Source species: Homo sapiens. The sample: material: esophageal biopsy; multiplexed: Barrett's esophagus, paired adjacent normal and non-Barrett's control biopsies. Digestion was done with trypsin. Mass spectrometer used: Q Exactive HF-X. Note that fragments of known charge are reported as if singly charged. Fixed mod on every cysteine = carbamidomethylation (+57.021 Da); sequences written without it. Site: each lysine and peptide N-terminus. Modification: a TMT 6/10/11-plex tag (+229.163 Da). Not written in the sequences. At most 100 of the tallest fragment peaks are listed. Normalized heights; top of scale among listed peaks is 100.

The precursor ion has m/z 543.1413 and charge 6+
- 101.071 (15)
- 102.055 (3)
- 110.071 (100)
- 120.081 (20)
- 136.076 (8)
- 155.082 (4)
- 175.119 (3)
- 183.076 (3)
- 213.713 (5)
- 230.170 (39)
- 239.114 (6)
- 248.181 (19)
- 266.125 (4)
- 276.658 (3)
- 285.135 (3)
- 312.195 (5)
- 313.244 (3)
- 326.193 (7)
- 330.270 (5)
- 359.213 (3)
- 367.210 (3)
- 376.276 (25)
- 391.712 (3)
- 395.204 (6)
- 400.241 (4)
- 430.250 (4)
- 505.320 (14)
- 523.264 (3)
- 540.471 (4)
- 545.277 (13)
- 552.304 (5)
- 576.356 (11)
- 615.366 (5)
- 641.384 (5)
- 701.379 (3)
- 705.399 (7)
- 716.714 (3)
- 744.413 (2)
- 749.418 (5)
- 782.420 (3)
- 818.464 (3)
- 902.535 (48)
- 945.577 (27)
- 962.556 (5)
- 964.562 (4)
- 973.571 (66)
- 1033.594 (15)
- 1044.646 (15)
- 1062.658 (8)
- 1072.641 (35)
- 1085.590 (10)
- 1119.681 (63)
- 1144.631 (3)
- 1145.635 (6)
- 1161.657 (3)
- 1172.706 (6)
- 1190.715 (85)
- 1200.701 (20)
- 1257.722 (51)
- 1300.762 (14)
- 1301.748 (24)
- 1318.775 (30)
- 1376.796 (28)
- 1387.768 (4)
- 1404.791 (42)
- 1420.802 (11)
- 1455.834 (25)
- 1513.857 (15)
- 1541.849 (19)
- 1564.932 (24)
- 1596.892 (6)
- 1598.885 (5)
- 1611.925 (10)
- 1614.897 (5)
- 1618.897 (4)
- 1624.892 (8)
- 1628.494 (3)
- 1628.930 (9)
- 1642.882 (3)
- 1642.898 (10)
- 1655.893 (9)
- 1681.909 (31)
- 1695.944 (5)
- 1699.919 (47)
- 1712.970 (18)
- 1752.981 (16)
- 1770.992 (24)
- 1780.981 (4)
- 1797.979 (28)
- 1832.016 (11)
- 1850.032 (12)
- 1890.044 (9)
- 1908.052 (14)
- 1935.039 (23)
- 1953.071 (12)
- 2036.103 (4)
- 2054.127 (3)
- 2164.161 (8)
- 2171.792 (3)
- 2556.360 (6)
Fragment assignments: {"376.28": "y1 +K", "505.32": "y2 +E", "576.36": "y3 +A", "705.40": "y4 +E", "1062.66": "y5 +K", "1119.68": "y6 +G", "1190.72": "y7 +A", "1318.78": "y8 +Q", "1455.83": "y9 +H", "1611.93": "y11 +GV", "1712.97": "y12 +T", "1850.03": "y13 +H", "2054.13": "y15 +GF", "359.21": "b1 +E", "430.25": "b2 +A", "545.28": "b3 +D", "902.54": "b4 +K", "973.57": "b5 +A", "1072.64": "b6 +V", "1200.70": "b7 +Q", "1257.72": "b8 +G", "1404.79": "b9 +F", "1541.85": "b10 +H", "1642.90": "b11 +T", "1699.92": "b12 +G", "1044.65": "y5-H2O", "1172.71": "y7-H2O", "1300.76": "y8-H2O", "1301.75": "y8-NH3", "1695.94": "y12-NH3", "1832.02": "y13-H2O", "2036.10": "y15-H2O", "2164.16": "y16-H2O", "1387.77": "b9-NH3", "1624.89": "b11-H2O", "1681.91": "b12-H2O", "1780.98": "b13-H2O", "945.58": "a5", "1376.80": "a9", "1513.86": "a10", "1614.90": "a11", "239.11": "HT internal", "266.13": "HQ internal", "285.14": "FH internal", "395.20": "HTGV internal", "615.37": "ADKA internal", "101.07": "immonium Q", "102.06": "immonium E", "110.07": "immonium H", "120.08": "immonium F", "230.17": "intact tag"}
Best hit: EADKAVQGFHTGVHQAGKEAEK (confidence 0.99)
Modified residues: only the fixed ones
Chemical formula: C132[13C]16H237N35[15N]4O42
Source protein: Suprabasin (SBSN, Q6UWP8)
Residues: 472-493
Organism: Homo sapiens
Observed mass: 3252.804 Da
Order taken from the database: none